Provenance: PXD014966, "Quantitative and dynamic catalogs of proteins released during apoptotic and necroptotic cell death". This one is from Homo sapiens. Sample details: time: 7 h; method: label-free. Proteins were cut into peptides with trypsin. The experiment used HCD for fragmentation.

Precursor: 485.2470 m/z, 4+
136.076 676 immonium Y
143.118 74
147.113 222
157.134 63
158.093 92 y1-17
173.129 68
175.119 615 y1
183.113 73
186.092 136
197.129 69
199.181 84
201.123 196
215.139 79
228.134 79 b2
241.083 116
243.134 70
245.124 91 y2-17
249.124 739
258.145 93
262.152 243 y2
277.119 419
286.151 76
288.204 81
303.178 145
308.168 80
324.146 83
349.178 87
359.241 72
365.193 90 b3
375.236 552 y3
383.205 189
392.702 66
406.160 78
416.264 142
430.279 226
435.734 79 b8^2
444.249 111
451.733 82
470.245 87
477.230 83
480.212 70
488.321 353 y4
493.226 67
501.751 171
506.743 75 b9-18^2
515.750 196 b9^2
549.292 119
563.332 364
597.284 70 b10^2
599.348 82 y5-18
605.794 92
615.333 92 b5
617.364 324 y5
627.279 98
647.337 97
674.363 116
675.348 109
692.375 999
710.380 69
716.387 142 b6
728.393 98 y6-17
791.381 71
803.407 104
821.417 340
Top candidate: VQHLHTPGC[+57.0215]YQELLSR (high, 99%)
PTMs: carbamidomethylation on C9
Elemental formula: C84H132N26O25S
Bond coverage: 12 of 15
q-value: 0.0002
Protein: TBC1 domain family member 2A (TBC1D2, Q9BYX2)
Position in protein: 643-658
Observed mass: 1936.959 Da
Order taken from the database: V1-Q2, L4-H5, P7-G8